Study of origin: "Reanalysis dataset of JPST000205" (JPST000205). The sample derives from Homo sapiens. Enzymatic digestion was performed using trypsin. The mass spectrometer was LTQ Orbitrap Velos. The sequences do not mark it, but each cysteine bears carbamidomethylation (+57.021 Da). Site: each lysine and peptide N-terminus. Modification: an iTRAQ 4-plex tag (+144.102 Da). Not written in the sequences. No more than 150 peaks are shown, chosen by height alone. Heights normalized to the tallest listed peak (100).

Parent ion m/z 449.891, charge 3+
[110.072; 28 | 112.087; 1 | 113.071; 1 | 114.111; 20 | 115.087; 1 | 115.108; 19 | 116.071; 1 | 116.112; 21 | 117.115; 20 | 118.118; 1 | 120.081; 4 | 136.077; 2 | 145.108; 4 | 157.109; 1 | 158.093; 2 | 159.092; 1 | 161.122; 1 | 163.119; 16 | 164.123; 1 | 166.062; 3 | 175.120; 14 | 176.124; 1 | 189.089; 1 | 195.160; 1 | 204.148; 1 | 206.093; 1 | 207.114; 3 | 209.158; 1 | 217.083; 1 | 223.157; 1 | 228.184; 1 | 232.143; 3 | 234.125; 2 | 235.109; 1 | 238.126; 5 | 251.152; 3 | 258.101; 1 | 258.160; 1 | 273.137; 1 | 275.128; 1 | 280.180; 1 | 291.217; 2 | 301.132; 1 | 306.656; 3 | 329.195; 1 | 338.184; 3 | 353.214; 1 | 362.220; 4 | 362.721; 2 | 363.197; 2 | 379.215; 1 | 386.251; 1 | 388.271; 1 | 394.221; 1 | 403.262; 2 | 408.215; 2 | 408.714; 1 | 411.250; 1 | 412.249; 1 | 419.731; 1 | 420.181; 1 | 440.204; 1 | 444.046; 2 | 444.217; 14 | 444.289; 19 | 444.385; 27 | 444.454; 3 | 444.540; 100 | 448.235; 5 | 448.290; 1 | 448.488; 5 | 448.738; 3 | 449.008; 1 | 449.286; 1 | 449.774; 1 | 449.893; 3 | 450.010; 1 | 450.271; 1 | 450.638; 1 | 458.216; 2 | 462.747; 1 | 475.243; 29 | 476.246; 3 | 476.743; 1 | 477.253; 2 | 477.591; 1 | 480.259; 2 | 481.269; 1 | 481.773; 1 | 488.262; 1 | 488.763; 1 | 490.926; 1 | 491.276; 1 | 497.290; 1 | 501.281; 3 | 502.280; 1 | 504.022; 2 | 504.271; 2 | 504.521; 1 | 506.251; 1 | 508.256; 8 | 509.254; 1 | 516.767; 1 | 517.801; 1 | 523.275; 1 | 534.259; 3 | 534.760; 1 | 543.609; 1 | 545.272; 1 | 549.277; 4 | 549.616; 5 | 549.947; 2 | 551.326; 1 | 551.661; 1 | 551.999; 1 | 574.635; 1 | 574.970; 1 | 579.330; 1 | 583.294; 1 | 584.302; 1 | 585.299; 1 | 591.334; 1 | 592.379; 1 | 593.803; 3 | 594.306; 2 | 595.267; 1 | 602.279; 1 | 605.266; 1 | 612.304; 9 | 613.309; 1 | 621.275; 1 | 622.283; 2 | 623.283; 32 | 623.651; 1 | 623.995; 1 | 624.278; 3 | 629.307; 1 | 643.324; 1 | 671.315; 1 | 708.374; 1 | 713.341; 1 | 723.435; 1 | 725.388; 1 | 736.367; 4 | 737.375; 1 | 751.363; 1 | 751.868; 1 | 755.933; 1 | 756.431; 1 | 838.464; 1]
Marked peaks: y1 at 175.120, y2 at 338.184, y3 at 475.243, y3²⁺ at 238.126, y4 at 612.304, y4²⁺ at 306.656, y5 at 725.388, y5²⁺ at 363.197, b1 at 232.143, b2 at 379.215, b3 at 508.256, b4 at 623.283, b5 at 736.367, y1-H2O at 157.109, y1-NH3 at 158.093, y3-NH3 at 458.216, b4-H2O at 605.266, a1 at 204.148, a3 at 480.259, a5 at 708.374, precursor-NH3³⁺ at 444.217, precursor³⁺ at 449.893, internal IH-CO at 223.157, internal IH at 251.152, internal HY-CO at 273.137, internal HH at 275.128, internal HY at 301.132, immonium H at 110.072, immonium R-NH3 at 112.087, immonium F at 120.081, immonium Y at 136.077, intact tag at 145.108, reporter ion at 114.111, reporter ion at 115.108, reporter ion at 116.112, reporter ion at 117.115, reporter ion 13C at 118.118, y1 13C at 176.124, y3 13C at 476.246, y3 13C2 at 477.253, b3 13C at 509.254, y4 13C at 613.309, b5 13C at 737.375
ID: SFEDIHHYR [0.99]
Theoretical neutral mass: 1346.6489 Da
Share of listed intensity explained: 48%
Backbone bonds with an ion: 8 of 8
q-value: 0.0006
Protein's organism: Homo sapiens
Observed mass: 1346.651 Da
Residues whose order the peaks leave open: none